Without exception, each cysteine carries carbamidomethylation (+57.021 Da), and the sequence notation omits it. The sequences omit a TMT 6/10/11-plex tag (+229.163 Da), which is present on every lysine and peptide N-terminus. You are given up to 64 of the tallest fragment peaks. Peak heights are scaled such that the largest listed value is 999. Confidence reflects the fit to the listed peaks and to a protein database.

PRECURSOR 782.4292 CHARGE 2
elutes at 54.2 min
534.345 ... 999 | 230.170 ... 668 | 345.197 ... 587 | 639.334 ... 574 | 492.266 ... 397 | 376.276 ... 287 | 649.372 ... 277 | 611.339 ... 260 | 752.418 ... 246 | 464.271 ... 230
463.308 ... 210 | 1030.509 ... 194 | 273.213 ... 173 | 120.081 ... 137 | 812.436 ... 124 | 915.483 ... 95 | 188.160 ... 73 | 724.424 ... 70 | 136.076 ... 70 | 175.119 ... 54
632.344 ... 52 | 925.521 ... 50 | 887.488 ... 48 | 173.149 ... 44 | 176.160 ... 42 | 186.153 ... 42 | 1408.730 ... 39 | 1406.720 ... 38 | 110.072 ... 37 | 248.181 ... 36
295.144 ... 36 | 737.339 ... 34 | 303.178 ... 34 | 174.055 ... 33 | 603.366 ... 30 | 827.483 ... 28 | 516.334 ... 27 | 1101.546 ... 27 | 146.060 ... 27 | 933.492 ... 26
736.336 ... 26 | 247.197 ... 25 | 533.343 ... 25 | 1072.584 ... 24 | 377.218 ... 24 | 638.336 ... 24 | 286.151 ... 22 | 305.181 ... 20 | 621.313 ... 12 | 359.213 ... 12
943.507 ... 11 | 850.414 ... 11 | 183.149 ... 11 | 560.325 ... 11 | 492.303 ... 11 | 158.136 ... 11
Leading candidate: DFFLYN(deam)ASK (0.99)
PTMs: deamidation on N6 | Elemental formula: C69[13C]8H112N12[15N]2O20 | Precursor mass error: +3.3 ppm | Intensity explained: 84% | Cleavages seen: 8 of 8 | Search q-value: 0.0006 | Source protein: Calpain-3 (Capn3, Q64691) | Measured neutral mass: 1562.844 Da
Annotated peaks:
534.345 ... 999 y3 | 230.170 ... 668 tag ion | 345.197 ... 587 b1 | 639.334 ... 574 b3 | 492.266 ... 397 b2 | 376.276 ... 287 y1 | 649.372 ... 277 y4 | 611.339 ... 260 a3 | 752.418 ... 246 b4 | 464.271 ... 230 a2
463.308 ... 210 y2 | 1030.509 ... 194 b6 | 273.213 ... 173 n/a | 120.081 ... 137 imm(F) | 812.436 ... 124 y5 | 915.483 ... 95 b5 | 188.160 ... 73 n/a | 724.424 ... 70 a4 | 136.076 ... 70 imm(Y) | 175.119 ... 54 n/a
632.344 ... 52 y4-NH3 | 925.521 ... 50 y6 | 887.488 ... 48 a5 | 173.149 ... 44 n/a | 176.160 ... 42 n/a | 186.153 ... 42 n/a | 1408.730 ... 39 n/a | 1406.720 ... 38 n/a | 110.072 ... 37 n/a | 248.181 ... 36 n/a
295.144 ... 36 int FF | 737.339 ... 34 n/a | 303.178 ... 34 n/a | 174.055 ... 33 n/a | 603.366 ... 30 n/a | 827.483 ... 28 n/a | 516.334 ... 27 y3-H2O | 1101.546 ... 27 b7 | 146.060 ... 27 n/a | 933.492 ... 26 n/a
736.336 ... 26 n/a | 247.197 ... 25 n/a | 533.343 ... 25 n/a | 1072.584 ... 24 y7 | 377.218 ... 24 n/a | 638.336 ... 24 n/a | 286.151 ... 22 n/a | 305.181 ... 20 n/a | 621.313 ... 12 n/a | 359.213 ... 12 n/a
943.507 ... 11 n/a | 850.414 ... 11 n/a | 183.149 ... 11 n/a | 560.325 ... 11 n/a | 492.303 ... 11 n/a | 158.136 ... 11 n/a

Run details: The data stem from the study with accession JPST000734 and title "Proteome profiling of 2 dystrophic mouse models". Sample from Mus musculus. Proteolysis: trypsin. MS instrument: Q Exactive | fragmentation: HCD.